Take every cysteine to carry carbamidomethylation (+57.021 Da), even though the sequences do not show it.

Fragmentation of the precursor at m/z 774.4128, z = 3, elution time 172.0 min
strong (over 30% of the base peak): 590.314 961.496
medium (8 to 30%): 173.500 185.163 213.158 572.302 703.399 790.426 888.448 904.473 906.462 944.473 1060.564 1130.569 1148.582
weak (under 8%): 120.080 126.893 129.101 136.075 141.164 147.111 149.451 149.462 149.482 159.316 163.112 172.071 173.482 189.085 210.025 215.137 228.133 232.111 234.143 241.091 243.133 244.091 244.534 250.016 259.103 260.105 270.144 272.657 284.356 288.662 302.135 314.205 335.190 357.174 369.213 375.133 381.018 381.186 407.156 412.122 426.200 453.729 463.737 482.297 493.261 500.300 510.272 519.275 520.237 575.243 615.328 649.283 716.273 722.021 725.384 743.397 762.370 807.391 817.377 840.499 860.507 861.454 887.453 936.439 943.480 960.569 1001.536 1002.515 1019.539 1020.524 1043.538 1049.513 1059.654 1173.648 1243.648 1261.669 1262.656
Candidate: VLTSVDQYLELVGNSLPGTTSK
Est. probability: 0.99
PTMs: none; Formula: C102H169N25O36; Monoisotopic mass: 2320.2162 Da; Mass error: +0.2 ppm; Share of listed intensity explained: 75%; Cleavages seen: 18 of 21; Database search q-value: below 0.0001; Neutral mass: 2320.217 Da; Order taken from the database: V1-L2, S4-V5, G18-T19
Ions assigned: y1-H2O at 129.101; imm Y at 136.075; y1 at 147.111; int. GN at 172.071; a2 at 185.163; int. TS at 189.085; b2 at 213.158; int. LT at 215.137; y2 at 234.143; int. GNS-H2O at 241.091; int. LE at 243.133; int. DQ at 244.091; int. GNS at 259.103; int. SVD at 302.135; b3 at 314.205; y3 at 335.190; int. PGTT at 357.174; int. LPGT at 369.213; int. DQY at 407.156; b5-H2O at 482.297; y5 at 493.261; b5 at 500.300; int. DQYL at 520.237; y6-H2O at 572.302; y6 at 590.314; b6 at 615.328; y7 at 703.399; b7-H2O at 725.384; b7 at 743.397; y8 at 790.426; y9-NH3 at 887.453; b8-H2O at 888.448; y9 at 904.473; b8 at 906.462; y10-H2O at 943.480; y10-NH3 at 944.473; y10 at 961.496; b9-H2O at 1001.536; b9-NH3 at 1002.515; b9 at 1019.539; y11-NH3 at 1043.538; y11 at 1060.564; b10-H2O at 1130.569; b10 at 1148.582; y12 at 1173.648; b11-H2O at 1243.648; b11 at 1261.669

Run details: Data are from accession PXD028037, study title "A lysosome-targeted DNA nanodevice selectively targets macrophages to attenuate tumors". Sample species: Mus musculus. Protein cleavage by trypsin. Fragmentation by HCD; spectra measured on Orbitrap Fusion Lumos.